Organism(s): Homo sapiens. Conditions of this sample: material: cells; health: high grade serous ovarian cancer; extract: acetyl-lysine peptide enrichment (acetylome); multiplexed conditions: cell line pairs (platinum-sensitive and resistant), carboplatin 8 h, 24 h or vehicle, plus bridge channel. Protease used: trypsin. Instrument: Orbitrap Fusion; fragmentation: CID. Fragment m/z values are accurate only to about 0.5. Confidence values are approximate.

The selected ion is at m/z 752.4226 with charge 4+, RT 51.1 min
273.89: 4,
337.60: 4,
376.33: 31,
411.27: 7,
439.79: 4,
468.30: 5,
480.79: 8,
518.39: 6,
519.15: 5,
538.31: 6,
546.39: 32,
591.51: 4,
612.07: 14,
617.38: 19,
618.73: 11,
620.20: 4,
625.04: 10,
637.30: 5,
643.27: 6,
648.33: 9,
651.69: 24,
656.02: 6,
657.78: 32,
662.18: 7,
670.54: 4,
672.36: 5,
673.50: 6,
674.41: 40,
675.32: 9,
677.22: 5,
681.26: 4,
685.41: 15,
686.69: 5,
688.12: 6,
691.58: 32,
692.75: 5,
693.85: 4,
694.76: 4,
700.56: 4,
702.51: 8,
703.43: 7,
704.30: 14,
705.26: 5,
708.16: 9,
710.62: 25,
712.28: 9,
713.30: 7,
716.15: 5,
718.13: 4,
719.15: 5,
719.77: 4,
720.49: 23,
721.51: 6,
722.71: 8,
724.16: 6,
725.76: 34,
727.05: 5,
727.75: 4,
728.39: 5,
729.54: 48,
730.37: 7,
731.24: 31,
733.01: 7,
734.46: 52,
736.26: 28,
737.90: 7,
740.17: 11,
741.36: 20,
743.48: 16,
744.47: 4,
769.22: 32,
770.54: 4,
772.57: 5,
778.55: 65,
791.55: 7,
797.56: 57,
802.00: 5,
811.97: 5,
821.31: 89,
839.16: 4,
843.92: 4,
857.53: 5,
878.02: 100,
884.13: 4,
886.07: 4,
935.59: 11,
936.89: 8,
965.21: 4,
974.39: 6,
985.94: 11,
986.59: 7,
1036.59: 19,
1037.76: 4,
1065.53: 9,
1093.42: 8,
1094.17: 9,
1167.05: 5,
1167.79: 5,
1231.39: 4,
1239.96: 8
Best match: [+229.1629]-GQHEPSK[+229.1629]PPPAGETVTGGFGAK[+42.0106]K[+229.1629]
Confidence in the match: 99%
PTMs: a TMT 6/10/11-plex tag on the N-terminus, a TMT 6/10/11-plex tag on K7, acetylation on K22 and a TMT 6/10/11-plex tag on K23; Elemental formula: C126[13C]12H219N32[15N]3O39; Calculated mass: 3005.6543 Da; Precursor mass error: +2.3 ppm; Share of listed intensity explained: 44%; Bonds covered: 13 of 22; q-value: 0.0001; From protein: Coiled-coil domain-containing protein 86 (CCDC86, Q9H6F5); Species: Homo sapiens; Precursor neutral mass: 3005.661 Da; Residues whose order the peaks leave open: G1-E4, P5-K7, P8-A11, G12-E13
Marked peaks: 376.33: y1, 546.39: y2, 617.38: y3, 674.41: y4, 935.59: y7, 1036.59: y8, 712.28: y12^2, 681.26: b4, 612.07: b7^2, 886.07: b13^2, 936.89: b14^2, 625.04: b14^3, 985.94: b15^2, 657.78: b15^3, 691.58: b16^3, 1065.53: b17^2, 710.62: b17^3, 729.54: b18^3, 797.56: b20^3, 878.02: b22^3, 778.55: b19^3 or b5, 675.32: y4 13C, 1037.76: y8 13C